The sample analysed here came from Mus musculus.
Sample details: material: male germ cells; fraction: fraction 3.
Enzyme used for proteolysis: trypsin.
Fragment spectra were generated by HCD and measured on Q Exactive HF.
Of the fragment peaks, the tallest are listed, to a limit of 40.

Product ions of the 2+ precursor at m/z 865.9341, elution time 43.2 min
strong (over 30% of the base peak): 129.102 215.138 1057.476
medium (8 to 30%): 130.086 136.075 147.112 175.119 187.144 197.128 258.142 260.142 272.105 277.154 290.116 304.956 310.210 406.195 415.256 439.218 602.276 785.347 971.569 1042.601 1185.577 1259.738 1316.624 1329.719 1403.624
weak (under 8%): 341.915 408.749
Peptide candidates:
1. LTLSMKPDDKYYEK: 99%
Molecular formula: C78H123N17O25S | Calculated mass: 1729.8597 Da | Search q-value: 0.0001 | Organism: Mus musculus | Neutral mass: 1729.854 Da | Order not fixed by the main ion series: L1-T2, P7-K10, Y12-E13
Peak annotations: {"y1": 147.112, "y3": 439.218, "y4": 602.276, "y8": 1057.476, "y9": 1185.577, "y10": 1316.624, "y11": 1403.624, "b2": 215.138, "b4": 415.256, "y1-H2O": 129.102, "y1-NH3": 130.086, "y2-H2O": 258.142, "b2-H2O": 197.128, "b3-H2O": 310.210, "a2": 187.144, "int(MK)": 260.142, "imm. Y": 136.075}